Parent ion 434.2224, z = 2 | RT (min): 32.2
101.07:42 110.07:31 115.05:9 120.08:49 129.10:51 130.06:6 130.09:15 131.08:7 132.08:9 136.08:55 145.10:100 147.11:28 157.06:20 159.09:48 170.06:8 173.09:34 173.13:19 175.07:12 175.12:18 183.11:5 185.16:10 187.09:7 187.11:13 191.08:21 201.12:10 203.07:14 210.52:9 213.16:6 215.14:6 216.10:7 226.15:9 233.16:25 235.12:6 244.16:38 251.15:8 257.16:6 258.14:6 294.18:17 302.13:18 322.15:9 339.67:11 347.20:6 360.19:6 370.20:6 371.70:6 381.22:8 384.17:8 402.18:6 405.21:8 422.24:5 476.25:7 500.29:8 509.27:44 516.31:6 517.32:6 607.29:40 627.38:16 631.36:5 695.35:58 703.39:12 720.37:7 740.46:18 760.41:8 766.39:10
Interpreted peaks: 147.11 (y1 +K) | 294.18 (y2 +F) | 422.24 (y3 +Q) | 509.27 (y4 +S) | 695.35 (y5 +W) | 766.39 (y6 +A) | 173.09 (b2 +TA) | 129.10 (y1-H2O) | 130.09 (y1-NH3) | 405.21 (y3-NH3) | 339.67 (y5-NH3^2) | 145.10 (a2) | 384.17 (internal WSQ-H2O) | 402.18 (internal WSQ) | 101.07 (imm(Q)) | 120.08 (imm(F)) | 159.09 (imm(W))
First choice: TAWSQFK
Confidence in the match: 99%
Mods: none
Calculated mass: 866.4287 Da
Matched intensity: 47%
Backbone bonds with an ion: 6 of 6
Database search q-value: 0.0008
From protein: Endothelin-converting enzyme homolog isoform X1 (LOC116305239, A0A6P8IYD3)
Protein positions: 153-159
Precursor neutral mass: 866.430 Da
Residues whose order the peaks leave open: none
Likely co-fragmented peptide: SDVLDNQTVEHLHPK (4+, m/z 433.72): 203.07 (b2) | 244.16 (y2) | 302.13 (b3) | 381.22 (y3) | 631.36 (y5) | 760.41 (y6)

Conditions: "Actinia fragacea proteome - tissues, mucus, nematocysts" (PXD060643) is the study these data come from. Sample species: Actinia fragacea. Sample conditions: material: nematocysts; extract: SDT buffer protein extract, trypsin digest. Peptides were produced with trypsin as the protease. Tandem mass spectra were obtained on Q Exactive HF.